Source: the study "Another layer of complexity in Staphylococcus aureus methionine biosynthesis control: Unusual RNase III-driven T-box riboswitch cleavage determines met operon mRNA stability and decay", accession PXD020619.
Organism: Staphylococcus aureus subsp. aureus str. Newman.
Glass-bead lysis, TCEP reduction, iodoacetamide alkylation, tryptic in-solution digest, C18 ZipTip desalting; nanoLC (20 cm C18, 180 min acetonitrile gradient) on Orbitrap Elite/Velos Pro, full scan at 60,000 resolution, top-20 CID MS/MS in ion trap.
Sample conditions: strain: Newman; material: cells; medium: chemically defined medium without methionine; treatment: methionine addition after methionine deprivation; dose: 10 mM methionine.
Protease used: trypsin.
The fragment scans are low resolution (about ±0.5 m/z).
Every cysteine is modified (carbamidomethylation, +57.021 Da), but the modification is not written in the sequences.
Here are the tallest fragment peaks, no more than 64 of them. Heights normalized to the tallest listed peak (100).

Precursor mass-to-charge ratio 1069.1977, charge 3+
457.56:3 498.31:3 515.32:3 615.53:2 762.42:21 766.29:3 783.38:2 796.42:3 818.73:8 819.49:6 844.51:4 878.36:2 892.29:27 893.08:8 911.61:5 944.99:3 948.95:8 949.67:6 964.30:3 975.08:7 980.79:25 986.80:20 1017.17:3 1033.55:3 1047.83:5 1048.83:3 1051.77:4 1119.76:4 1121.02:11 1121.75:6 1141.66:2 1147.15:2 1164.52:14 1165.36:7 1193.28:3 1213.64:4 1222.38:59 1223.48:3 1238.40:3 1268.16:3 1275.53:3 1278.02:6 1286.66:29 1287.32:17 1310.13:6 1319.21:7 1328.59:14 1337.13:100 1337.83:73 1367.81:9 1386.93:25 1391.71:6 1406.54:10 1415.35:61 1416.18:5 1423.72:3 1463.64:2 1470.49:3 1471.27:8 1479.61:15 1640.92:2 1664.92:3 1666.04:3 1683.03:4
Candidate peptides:
1. TFQGVTEDSTNEIFLRPETAQ[+0.9840]GIFVNYK (confidence 0.60)
2. TFQGVTEDSTNEIFLRPETAQGIFVN[+0.9840]YK (confidence 0.15)
3. TFQGVTEDSTN[+0.9840]EIFLRPETAQGIFVNYK (confidence 0.05)
Ions assigned for the first candidate:
783.38  y6
1141.66  y10
1367.81  y12
762.42  y13++
948.95  y16++
1121.02  y19++
1164.52  y20++
1222.38  y21++
1286.66  y22++
1337.13  y23++
1386.93  y24++
1415.35  y25++
1479.61  y26++
986.80  y26+++
878.36  b8
1391.71  b25++
515.32  b5-H2O
1328.59  y23-H2O++ or y23-NH3++
1406.54  y25-H2O++ or y25-NH3++